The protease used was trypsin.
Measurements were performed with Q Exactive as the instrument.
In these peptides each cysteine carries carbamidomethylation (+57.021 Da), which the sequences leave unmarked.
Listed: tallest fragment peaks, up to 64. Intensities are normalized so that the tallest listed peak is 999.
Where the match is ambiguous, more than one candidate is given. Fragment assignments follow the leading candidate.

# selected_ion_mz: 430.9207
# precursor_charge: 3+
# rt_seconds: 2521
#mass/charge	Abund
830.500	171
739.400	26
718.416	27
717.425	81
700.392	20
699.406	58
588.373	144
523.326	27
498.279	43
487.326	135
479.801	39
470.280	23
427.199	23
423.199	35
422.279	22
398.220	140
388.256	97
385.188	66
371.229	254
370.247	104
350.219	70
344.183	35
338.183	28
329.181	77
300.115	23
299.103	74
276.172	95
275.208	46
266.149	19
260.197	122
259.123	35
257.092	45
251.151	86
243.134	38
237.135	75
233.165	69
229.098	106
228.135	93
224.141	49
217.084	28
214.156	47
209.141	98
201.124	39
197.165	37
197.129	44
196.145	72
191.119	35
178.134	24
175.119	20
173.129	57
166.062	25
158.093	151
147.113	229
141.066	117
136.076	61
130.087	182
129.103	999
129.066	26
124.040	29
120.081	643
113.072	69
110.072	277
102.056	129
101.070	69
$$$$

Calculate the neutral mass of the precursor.
1289.740 Da, where the mass equals 3 times (m/z − 1.00728).

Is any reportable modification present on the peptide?
None.

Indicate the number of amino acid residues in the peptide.
11 residues in total.

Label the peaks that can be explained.
147.11 y1 +K; 260.20 y2 +I; 388.26 y3 +Q; 487.33 y4 +V; 588.37 y5 +T; 830.50 y7 +LE; 479.80 y8^2+ +K; 129.10 y1-H2O; 130.09 y1-NH3; 370.25 y3-H2O; 371.23 y3-NH3; 699.41 y6-H2O; 700.39 y6-NH3; 158.09 a2; 329.18 int TVQ; 344.18 int LET; 101.07 imm Q; 102.06 imm E; 120.08 imm F

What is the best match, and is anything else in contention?
- NAFKLETVQIK | high, 99%

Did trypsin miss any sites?
1 (after K4).